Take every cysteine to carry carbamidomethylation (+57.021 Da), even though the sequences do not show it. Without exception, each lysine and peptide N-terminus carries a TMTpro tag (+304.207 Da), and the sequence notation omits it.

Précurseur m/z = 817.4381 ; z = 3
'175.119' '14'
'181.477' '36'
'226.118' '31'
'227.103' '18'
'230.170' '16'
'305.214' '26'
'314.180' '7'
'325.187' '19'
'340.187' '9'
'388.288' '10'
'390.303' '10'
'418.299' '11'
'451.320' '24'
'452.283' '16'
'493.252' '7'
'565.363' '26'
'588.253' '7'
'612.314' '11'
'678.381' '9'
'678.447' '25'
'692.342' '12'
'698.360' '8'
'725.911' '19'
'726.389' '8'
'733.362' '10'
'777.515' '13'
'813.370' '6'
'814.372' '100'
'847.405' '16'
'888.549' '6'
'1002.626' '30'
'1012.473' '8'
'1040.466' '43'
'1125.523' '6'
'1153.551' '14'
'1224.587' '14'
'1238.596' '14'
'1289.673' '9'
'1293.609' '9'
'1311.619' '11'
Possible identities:
1) FCSDPELASHPQVLNK	99%
Modified residues: only the fixed ones | Error: +0.2 ppm | Share of listed intensity explained: 66% | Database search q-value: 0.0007 | Source protein: Neurochondrin (Ncdn, Q9Z0E0) | Organism: Mus musculus | Termini: one end was not made by the enzyme | Order not shown by the fragments: S3-D4, P5-E6, P11-Q12
Annotation: 226.118 internal-PQ; 227.103 internal-PE; 305.214 tag ion; 325.187 internal-PQV; 340.187 internal-PEL; 451.320 y1; 452.283 b1; 565.363 y2; 612.314 b2; 678.447 y3; 777.515 y4; 814.372 b4; 888.549 y5-NH3; 1002.626 y6; 1012.473 a6; 1040.466 b6; 1153.551 b7; 1224.587 b8; 1293.609 b9-H2O; 1311.619 b9

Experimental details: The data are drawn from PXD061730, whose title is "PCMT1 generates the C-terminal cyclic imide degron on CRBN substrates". Organisms in this study: Homo sapiens and Mus musculus. Sample details: run type: fraction series; material: hippocampus; tmt channels: wild type and Crbn knockout mice (4 each); fraction: 10. The proteins were cleaved with trypsin. These are HCD spectra acquired on Orbitrap Eclipse.